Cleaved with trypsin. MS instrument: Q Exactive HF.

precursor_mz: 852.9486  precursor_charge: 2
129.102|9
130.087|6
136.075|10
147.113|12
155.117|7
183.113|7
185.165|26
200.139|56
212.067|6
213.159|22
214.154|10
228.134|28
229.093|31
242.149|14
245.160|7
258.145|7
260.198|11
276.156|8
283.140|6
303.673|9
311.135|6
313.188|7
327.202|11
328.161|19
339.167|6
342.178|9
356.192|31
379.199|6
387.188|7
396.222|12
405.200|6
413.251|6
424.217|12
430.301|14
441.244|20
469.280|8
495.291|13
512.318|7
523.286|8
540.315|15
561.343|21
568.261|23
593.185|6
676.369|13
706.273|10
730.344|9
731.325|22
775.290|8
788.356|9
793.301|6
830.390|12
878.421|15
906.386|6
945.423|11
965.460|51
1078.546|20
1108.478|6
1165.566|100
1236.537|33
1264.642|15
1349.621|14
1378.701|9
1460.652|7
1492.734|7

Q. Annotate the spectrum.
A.
129.102: y1-H2O
130.087: y1-NH3
147.113: y1
185.165: a2
200.139: LN-CO internal
213.159: b2
228.134: LN internal
229.093: NN internal
260.198: y2
327.202: b3
328.161: NNV internal
342.178: LNN internal
413.251: a4
424.217: b4-NH3
430.301: y4
441.244: b4
512.318: a5
523.286: b5-NH3
540.315: b5
561.343: y5
676.369: y6
878.421: y8
965.460: y9
1078.546: y10
1165.566: y11
1264.642: y12
1378.701: y13
1492.734: y14

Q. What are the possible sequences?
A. VLNNVSISSDDMGIIK
Estimated confidence: very strong

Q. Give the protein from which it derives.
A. Penicillin-binding protein PBP2B (pbp2b, A0AAX1JZC5), residues 578 to 593.

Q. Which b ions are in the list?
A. b2, b3, b4 and b5.

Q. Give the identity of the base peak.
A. You are looking at y11 at m/z 1165.566, which corresponds to the last 11 residues (SISSDDMGIIK), charge 1+.

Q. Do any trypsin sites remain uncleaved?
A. Zero missed sites.